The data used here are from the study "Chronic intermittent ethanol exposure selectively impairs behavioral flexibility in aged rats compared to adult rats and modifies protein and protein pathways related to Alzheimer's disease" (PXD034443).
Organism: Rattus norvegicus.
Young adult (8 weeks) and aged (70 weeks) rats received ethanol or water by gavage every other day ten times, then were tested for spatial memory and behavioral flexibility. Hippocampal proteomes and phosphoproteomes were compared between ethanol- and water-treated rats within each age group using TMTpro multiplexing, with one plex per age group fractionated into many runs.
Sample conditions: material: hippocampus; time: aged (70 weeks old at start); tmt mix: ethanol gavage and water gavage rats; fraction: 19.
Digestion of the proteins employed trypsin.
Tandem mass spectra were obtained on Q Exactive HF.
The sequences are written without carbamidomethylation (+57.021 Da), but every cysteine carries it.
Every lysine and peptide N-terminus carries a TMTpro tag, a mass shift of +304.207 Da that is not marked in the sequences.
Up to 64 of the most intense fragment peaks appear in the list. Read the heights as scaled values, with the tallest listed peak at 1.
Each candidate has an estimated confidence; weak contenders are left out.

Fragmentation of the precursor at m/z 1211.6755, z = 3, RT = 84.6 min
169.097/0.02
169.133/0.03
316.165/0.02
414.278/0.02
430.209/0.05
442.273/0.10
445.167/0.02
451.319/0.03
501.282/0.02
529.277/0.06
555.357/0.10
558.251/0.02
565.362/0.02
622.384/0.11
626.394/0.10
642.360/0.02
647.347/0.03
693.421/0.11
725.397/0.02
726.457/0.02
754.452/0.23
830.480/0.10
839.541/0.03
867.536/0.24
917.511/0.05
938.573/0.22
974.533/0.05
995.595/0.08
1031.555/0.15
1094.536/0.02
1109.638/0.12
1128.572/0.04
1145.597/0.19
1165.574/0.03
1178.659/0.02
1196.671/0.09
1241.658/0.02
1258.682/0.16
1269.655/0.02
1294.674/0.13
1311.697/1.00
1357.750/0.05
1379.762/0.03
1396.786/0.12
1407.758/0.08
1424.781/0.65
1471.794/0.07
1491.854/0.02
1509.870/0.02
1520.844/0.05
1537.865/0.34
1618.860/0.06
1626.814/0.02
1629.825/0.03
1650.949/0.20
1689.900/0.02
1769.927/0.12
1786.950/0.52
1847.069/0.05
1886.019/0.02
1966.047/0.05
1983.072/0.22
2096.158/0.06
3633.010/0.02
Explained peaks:
- y1, 451.32
- y2, 565.36
- y3, 622.38
- y4, 693.42
- y5, 830.48
- y6, 917.51
- y7, 974.53
- y8, 1031.56
- y9, 1145.60
- y10, 1258.68
- y11, 1357.75
- y12, 1471.79
- y13, 1618.86
- y14, 1689.90
- y15, 1786.95
- y16, 1886.02
- y17, 1983.07
- y18, 2096.16
- b1, 442.27
- b2, 555.36
- b3, 626.39
- b4, 754.45
- b5, 867.54
- b6, 938.57
- b7, 995.60
- b8, 1109.64
- b9, 1196.67
- b10, 1311.70
- b11, 1424.78
- b12, 1537.87
- b13, 1650.95
- b15, 1847.07
- y9-NH3, 1128.57
- y10-NH3, 1241.66
- y15-NH3, 1769.93
- y17-NH3, 1966.05
- b9-H2O, 1178.66
- b10-NH3, 1294.67
- b10-H2O²⁺, 647.35
- b11-NH3, 1407.76
- b12-NH3, 1520.84
- a1, 414.28
- a4, 726.46
- a5, 839.54
- a11, 1396.79
- a12, 1509.87
- parent, 3633.01
- internal PA, 169.10
- internal PAF, 316.17
- internal PAFN, 430.21
- internal PAFNV, 529.28
- internal PAFNVI, 642.36
Ranking:
* HIAQLAGNSDLILPVPAFNVINGGSHAGNK (prob. 0.99)
Modified residues: only the fixed ones
Molecular formula: C150[13C]14H264N42[15N]4O46
Calculated mass: 3632.0084 Da
Precursor mass error: -1.0 ppm
Cleavages seen: 29 of 29
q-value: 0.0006
Source protein: Gamma-enolase (Eno2, P07323)
Location: 133-162
Measured neutral mass: 3632.005 Da